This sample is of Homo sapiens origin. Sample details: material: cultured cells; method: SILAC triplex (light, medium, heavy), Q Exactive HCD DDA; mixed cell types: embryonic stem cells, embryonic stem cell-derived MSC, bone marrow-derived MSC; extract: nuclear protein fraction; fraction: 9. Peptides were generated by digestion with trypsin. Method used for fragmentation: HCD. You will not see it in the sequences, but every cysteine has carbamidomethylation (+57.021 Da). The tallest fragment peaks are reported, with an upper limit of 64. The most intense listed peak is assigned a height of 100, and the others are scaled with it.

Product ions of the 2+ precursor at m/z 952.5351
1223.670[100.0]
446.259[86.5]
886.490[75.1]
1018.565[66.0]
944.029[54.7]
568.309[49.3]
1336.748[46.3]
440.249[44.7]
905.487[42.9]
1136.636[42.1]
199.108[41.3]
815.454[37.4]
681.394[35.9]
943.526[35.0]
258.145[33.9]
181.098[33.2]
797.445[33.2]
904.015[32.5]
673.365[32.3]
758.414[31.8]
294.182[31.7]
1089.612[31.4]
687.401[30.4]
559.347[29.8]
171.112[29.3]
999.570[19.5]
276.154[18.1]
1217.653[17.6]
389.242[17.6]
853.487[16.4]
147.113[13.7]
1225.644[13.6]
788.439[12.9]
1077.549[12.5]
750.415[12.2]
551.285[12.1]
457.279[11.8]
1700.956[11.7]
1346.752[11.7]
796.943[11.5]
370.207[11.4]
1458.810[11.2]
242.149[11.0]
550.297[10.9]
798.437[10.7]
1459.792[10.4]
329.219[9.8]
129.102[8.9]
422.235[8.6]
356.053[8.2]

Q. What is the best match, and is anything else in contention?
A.
#1 PTLQQISHIAQQLGLEK (prob. 99%)

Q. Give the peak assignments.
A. y1 (147.113), y2 (276.154), y3 (389.242), y4 (446.259), y5 (559.347), y6 (687.401), y7 (815.454), y8 (886.490), y9 (999.570), y10 (1136.636), y11 (1223.670), y12 (1336.748), y14++ (796.943), y15++ (853.487), y16++ (904.015), b2 (199.108), b4 (440.249), b5 (568.309), b6 (681.394), b8 (905.487), b9 (1018.565), b10 (1089.612), b11 (1217.653), b12++ (673.365), b13 (1458.810), b14++ (758.414), y1-H2O (129.102), y2-H2O (258.145), y7-H2O (797.445), y7-NH3 (798.437), y14-NH3++ (788.439), b2-H2O (181.098), b3-H2O (294.182), b4-H2O (422.235), b5-H2O (550.297), b5-NH3 (551.285), b7-H2O (750.415), a2 (171.112), precursor-H2O++ (943.526), precursor-NH3++ (944.029), internal LQ (242.149), internal LQQ (370.207)

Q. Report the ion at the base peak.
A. The peak at m/z 1223.670 is assigned to y11, which represents the last 11 residues (SHIAQQLGLEK), charge 1+.

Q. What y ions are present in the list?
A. y1, y2, y3, y4, y5, y6, y7, y8, y9, y10, y11, y12, y14, y15 and y16.

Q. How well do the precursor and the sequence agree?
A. The calculated m/z equals 952.5336; accordingly, the error equals +1.5 ppm.